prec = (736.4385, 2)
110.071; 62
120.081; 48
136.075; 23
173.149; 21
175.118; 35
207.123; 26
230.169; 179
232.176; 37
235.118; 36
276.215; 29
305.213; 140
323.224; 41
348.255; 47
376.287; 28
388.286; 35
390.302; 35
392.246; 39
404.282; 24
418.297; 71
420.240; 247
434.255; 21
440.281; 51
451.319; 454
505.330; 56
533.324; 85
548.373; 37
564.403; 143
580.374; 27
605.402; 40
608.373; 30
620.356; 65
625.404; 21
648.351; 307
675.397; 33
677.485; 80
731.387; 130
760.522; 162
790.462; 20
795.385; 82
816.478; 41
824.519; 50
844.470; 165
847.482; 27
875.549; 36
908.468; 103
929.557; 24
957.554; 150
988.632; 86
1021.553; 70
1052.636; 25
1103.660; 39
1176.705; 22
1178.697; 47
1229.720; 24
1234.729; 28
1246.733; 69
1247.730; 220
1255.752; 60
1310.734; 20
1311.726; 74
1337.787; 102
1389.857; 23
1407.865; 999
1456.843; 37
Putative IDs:
* (tmtpro)-DLDM(ox)LIK(tmtpro): secure
Elemental formula: C53[13C]14H116N10[15N]4O19S; Error: +0.8 ppm; Bond coverage: 6 of 6; Measured neutral mass: 1470.862 Da; Stretches of unproven order: none
Fragment annotation:
451.319	y(1)
564.403	y(2)
677.485	y(3)
824.519	y(4)
1052.636	y(6)
420.240	b(1)
533.324	b(2)
648.351	b(3)
795.385	b(4)
908.468	b(5)
1021.553	b(6)
760.522	y(4)-CH4SO
875.549	y(5)-CH4SO
988.632	y(6)-CH4SO
731.387	b(4)-CH4SO
844.470	b(5)-CH4SO
957.554	b(6)-CH4SO
392.246	a(1)
505.330	a(2)
620.356	a(3)
305.213	cleaved tag

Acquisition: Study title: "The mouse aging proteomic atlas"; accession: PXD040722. Sample from Mus musculus. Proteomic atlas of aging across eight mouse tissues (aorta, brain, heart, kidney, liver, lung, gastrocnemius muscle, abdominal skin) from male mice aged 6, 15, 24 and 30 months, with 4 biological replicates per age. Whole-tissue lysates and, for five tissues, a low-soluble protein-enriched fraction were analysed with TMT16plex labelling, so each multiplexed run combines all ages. Tissue pulverised in liquid nitrogen; whole-tissue lysate in Laemmli buffer or low-soluble fraction after SDS/water washes; S-Trap trypsin digestion, TMT16plex labelling, high-pH RP fractionation; nano-LC C18 on Orbitrap Fusion Lumos, positive DDA. Experimental condition: strain: C57BL/6J; genotype: wild type; mixed in run: ages 6, 15, 24 and 30 months. Digestion enzyme: trypsin. The mass spectrometer used for acquisition was Orbitrap Fusion Lumos.